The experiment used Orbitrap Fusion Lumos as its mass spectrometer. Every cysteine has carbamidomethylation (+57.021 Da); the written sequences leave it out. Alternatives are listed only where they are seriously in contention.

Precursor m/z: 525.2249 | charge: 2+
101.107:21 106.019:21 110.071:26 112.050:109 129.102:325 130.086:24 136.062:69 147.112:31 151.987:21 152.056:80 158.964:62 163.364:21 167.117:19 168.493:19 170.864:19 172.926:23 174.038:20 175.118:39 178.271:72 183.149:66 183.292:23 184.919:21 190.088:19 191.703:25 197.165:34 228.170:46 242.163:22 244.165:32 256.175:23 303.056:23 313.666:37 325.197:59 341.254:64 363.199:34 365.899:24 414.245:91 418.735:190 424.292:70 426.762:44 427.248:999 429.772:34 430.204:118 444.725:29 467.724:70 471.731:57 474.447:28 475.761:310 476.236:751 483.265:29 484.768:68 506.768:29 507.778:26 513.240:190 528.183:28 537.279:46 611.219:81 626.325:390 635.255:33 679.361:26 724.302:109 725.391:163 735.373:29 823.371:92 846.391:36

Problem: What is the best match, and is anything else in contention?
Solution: KVIT(+79.97)GES(+79.97)R (almost certain)

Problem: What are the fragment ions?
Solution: 101.11 a1, 175.12 y1, 228.17 b2, 341.25 b3, 424.29 b4-H3PO4, 430.20 y4-H3PO4, 476.24 precursor-H3PO4^2, 528.18 y4, 611.22 y5-H3PO4, 724.30 y6-H3PO4, 823.37 y7-H3PO4

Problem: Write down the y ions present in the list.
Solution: y1 and y4.

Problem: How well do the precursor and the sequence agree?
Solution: We calculate m/z 525.2250, so the error is -0.3 ppm.

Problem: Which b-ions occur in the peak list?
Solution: b2 and b3.